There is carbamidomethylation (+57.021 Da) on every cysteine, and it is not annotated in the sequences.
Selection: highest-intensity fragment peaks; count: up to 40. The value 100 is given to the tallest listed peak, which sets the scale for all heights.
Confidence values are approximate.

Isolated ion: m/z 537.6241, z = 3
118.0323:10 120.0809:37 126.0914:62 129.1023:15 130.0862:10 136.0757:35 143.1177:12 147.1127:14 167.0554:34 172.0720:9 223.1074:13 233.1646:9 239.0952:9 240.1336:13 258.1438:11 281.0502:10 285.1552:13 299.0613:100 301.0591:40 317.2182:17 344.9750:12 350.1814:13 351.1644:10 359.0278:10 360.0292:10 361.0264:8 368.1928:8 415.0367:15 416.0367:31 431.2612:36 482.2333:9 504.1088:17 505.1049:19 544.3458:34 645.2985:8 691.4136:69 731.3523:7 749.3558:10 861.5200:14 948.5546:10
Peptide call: QNGISYSK(+42.01)FINGLK [good]
PTMs: acetylation on K8; Molecular formula: C73H115N19O22; Calculated monoisotopic mass: 1609.8464 Da; Precursor mass error: +2.5 ppm; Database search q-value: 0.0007; Stretches of unproven order: Q1-Y6, G12-L13
Assignments:
147.11  y1
317.22  y3
431.26  y4
544.35  y5
691.41  y6
861.52  y7
948.55  y8
129.10  y1-H2O
130.09  y1-NH3
482.23  b5-H2O
645.30  b6-H2O
240.13  internal GIS-H2O
258.14  internal GIS
285.16  internal NGI
120.08  imm(F)
126.09  imm(K(ac)-NH3)
136.08  imm(Y)
143.12  imm(K(ac))

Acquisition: Conditions of this sample: method: data-dependent acquisition. Digestion: trypsin. MS/MS fragmentation: HCD.